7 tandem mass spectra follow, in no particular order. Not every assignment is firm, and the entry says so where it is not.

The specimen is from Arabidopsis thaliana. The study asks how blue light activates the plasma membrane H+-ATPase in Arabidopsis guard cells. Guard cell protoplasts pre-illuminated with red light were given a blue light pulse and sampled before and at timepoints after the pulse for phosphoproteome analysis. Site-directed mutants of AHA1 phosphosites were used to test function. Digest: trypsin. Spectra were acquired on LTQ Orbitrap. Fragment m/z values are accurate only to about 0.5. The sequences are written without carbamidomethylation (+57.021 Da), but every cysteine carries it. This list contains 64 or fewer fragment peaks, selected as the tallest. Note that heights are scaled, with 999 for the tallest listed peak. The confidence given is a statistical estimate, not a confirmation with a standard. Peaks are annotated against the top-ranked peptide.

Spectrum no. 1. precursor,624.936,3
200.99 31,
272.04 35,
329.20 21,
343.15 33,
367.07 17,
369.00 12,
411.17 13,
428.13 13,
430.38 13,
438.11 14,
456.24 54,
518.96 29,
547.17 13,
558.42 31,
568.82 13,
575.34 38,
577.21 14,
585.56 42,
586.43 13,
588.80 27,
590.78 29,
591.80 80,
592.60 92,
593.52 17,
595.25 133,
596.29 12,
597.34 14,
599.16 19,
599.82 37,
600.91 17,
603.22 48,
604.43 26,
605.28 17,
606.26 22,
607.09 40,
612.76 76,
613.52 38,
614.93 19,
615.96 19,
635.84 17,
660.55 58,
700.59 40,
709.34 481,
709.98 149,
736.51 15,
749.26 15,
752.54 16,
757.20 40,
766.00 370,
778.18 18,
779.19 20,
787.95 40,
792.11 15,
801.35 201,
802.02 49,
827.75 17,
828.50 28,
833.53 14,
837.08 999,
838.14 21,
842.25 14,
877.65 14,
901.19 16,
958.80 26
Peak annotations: b2 200.99, b3 272.04, y3 329.20, b4 343.15, b5 456.24, y16-H2O³⁺ 595.25, b6 603.22, y12²⁺ 709.34, y13²⁺ 766.00, y15-H3PO4²⁺ 787.95, y14²⁺ 801.35, y15²⁺ 837.08
Proposed peptides: {"AEAALFSFNSSDHS[+79.9663]PGR": 0.70, "AEAALFS[+79.9663]FNSSDHSPGR": 0.20}
Same sequence; the site is what is uncertain.

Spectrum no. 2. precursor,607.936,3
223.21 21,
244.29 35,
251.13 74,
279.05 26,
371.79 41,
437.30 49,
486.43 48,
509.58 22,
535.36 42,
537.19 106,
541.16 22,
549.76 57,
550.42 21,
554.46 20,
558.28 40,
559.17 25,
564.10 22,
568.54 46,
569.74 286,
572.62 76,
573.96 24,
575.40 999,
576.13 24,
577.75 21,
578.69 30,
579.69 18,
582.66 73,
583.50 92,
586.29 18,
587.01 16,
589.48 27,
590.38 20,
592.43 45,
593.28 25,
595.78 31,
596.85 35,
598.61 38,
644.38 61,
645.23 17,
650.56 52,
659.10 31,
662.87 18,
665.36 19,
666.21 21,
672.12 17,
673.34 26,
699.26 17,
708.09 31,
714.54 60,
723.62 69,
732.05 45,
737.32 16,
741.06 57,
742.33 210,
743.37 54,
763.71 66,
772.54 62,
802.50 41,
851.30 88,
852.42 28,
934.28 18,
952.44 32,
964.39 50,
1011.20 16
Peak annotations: y2 244.29, a2 251.13, b2 279.05, y8-H3PO4²⁺ 437.30, y8²⁺ 486.43, y10-H3PO4²⁺ or y14-H3PO4³⁺ 537.19, y4 558.28, y14³⁺ 569.74, precursor-H3PO4³⁺ 575.40, y6-H3PO4 644.38, y11²⁺ 650.56, b13-H3PO4²⁺ 741.06, y6 742.33, y6+i 743.37, b7 851.30, b8 952.44
Proposed peptides: {"DYEDKAETKPSFS[+79.9663]PK": 0.95}
Molecular formula: C77H117N18O31P

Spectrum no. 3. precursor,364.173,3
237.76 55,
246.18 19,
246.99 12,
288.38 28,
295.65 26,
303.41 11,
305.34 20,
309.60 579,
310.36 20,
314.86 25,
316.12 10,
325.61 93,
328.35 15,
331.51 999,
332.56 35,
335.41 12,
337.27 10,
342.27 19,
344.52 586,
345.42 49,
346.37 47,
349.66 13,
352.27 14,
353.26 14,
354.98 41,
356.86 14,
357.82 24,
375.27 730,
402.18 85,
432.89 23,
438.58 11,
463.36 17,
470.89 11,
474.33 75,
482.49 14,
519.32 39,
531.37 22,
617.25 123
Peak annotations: y4²⁺ 237.76, y2 288.38, b6²⁺ or b7-H3PO4²⁺ 309.60, y6²⁺ 314.86, precursor-H3PO4³⁺ 331.51, y3 375.27, b8²⁺ 402.18, y4 474.33, b6-H3PO4 519.32, y5 531.37, b6 617.25
Proposed peptides: {"HSAS[+79.9663]PGVSIR": 0.80, "HS[+79.9663]ASPGVSIR": 0.15}
Same sequence; the site is what is uncertain.

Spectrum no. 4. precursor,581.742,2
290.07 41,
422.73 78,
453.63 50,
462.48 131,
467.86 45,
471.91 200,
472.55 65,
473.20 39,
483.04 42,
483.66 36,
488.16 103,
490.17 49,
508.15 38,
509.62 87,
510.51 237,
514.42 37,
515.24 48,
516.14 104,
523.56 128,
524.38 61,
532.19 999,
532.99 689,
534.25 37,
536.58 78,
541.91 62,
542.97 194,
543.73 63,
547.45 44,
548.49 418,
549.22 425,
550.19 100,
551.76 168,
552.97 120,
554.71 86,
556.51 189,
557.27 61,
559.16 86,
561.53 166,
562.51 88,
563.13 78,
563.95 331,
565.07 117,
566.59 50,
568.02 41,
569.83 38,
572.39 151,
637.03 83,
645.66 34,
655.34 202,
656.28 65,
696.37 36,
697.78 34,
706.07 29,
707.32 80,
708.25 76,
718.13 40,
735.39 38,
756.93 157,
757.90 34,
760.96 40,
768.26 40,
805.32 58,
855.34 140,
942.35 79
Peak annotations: b3-H2O 290.07, y8²⁺ 471.91, y4 488.16, b5-H2O 490.17, b5 508.15, y5 655.34, y5+i 656.28, y6 768.26, y7 855.34, y8 942.35
Proposed peptides: {"GYSSLS[+79.9663]PSER": 0.85, "GYSSLSPS[+79.9663]ER": 0.15}
Same sequence; the site is what is uncertain.
Molecular formula: C45H72N13O21P

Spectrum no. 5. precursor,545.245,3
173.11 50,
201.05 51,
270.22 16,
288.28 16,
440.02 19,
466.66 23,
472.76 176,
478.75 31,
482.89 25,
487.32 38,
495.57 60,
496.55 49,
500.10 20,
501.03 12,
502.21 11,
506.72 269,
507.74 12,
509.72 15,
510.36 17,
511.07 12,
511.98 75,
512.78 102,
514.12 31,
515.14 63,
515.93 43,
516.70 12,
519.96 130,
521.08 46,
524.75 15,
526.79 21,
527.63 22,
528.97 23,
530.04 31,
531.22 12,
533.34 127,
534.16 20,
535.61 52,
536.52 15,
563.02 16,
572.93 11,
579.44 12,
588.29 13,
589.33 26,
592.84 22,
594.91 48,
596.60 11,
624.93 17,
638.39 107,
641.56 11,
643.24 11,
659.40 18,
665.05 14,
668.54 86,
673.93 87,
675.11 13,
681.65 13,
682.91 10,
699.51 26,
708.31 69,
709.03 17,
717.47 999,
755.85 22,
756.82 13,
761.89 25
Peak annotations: a2 173.11, b2 201.05, y13-H2O³⁺ 472.76, precursor-H3PO4³⁺ 512.78, y11-H3PO4²⁺ 589.33, y10²⁺ 594.91, y11²⁺ 638.39, y13-H3PO4²⁺ 668.54, y12²⁺ 673.93, y13²⁺ 717.47
Proposed peptides: {"SLSASGSFRNDST[+79.9663]PK": 0.40, "SLSASGSFRNDS[+79.9663]TPK": 0.35, "SLSASGS[+79.9663]FRNDSTPK": 0.15, "SLSAS[+79.9663]GSFRNDSTPK": 0.10}
Same sequence; the site is what is uncertain.

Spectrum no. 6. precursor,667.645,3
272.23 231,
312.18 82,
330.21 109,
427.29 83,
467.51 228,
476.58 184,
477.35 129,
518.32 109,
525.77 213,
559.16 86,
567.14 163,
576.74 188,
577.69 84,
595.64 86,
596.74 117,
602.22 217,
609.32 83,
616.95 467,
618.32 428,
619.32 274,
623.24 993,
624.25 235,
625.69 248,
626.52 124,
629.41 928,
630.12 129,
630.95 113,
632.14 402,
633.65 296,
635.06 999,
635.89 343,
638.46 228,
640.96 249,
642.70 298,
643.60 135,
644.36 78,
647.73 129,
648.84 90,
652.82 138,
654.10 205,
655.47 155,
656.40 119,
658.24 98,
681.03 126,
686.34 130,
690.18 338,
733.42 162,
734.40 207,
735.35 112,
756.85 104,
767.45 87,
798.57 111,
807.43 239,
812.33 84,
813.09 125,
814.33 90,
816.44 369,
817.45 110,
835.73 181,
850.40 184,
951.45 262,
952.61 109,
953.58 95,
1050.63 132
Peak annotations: y2 272.23, y9²⁺ or b9²⁺ 525.77, b11-H2O²⁺ or y11-H2O²⁺ 616.95, y5 623.24, y5+i 624.25, precursor-H3PO4³⁺ 635.06, b12-H3PO4²⁺ 640.96, b12-H2O²⁺ 681.03, b12²⁺ 690.18, b15-H3PO4²⁺ 816.44, y7 850.40, y8 or b8 951.45, y9 or b9 1050.63
Proposed peptides: {"SDRKS[+79.9663]PTVVTVQPSS[+79.9663]PR": 0.55, "SDRKSPT[+79.9663]VVTVQPSS[+79.9663]PR": 0.20, "S[+79.9663]DRKSPTVVTVQPSS[+79.9663]PR": 0.15}
Same sequence; the site is what is uncertain.

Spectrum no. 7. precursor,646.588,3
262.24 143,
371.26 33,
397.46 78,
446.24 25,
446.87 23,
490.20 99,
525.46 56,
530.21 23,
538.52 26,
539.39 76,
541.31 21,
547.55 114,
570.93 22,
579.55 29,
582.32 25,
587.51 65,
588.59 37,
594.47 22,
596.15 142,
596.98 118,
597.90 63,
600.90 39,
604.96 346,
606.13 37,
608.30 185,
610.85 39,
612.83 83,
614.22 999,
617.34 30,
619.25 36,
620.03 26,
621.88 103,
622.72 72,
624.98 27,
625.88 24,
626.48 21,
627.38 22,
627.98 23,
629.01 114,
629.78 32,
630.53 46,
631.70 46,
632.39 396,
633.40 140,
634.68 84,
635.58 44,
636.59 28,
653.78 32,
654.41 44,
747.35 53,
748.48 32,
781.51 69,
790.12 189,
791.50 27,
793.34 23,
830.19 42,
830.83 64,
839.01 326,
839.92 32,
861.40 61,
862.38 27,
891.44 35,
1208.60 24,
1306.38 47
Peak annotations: y2 262.24, b7-H3PO4²⁺ 397.46, b8-H3PO4²⁺ 490.20, b8²⁺ 539.39, b5-H3PO4 541.31, b9-H3PO4²⁺ 547.55, b9²⁺ 596.15, b10-H3PO4²⁺ 604.96, precursor-H3PO4³⁺ 614.22, y6 632.39, y6+i 633.40, y7 747.35, y7+i 748.48, b13²⁺ 781.51, b14-H3PO4²⁺ 790.12, b7-H3PO4 793.34, b14²⁺ 839.01, y8 861.40, y8+i 862.38, b7 891.44, b10-H3PO4 1208.60, b10 1306.38
Proposed peptides: {"S[+79.9663]NRNSHDWNDPSADSR": 0.45, "SNRNS[+79.9663]HDWNDPSADSR": 0.45}
Same sequence; the site is what is uncertain.